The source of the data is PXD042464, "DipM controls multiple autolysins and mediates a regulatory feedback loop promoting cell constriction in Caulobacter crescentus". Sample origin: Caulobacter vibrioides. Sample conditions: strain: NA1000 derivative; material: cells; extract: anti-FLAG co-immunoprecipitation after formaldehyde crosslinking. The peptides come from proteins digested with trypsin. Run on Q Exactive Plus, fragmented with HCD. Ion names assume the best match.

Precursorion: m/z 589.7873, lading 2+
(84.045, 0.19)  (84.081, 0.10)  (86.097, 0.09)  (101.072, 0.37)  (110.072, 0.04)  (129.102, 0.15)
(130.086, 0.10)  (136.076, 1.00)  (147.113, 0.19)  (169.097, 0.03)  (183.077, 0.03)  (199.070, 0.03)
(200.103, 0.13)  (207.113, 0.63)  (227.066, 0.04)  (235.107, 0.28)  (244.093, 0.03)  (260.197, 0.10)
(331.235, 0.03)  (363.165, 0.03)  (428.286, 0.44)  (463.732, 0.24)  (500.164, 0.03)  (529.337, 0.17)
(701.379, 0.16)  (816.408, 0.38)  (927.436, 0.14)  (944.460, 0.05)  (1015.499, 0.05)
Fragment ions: {"y1 +K": 147.113, "y2 +L": 260.197, "y3 +A": 331.235, "y4 +P": 428.286, "y5 +T": 529.337, "y7 +GD": 701.379, "y8 +D": 816.408, "y9 +Q": 944.460, "y10 +A": 1015.499, "b2 +YA": 235.107, "b3 +Q": 363.165, "y1-H2O": 129.102, "y1-NH3": 130.086, "y9-NH3": 927.436, "y9-H2O^2": 463.732, "a2": 207.113, "internal PA": 169.097, "internal AQ": 200.103, "internal QD": 244.093, "imm Q-NH3": 84.045, "imm K-NH3": 84.081, "imm L/I": 86.097, "imm Q": 101.072, "imm Y": 136.076}
Rank 1: YAQDGDTPALK
Reliability: confident, 99%
Mods: none; Theoretical neutral mass: 1177.5615 Da; Intensity explained: 97%; Bonds covered: 9 of 10; Protein's organism: Caulobacter vibrioides; Neutral mass: 1177.560 Da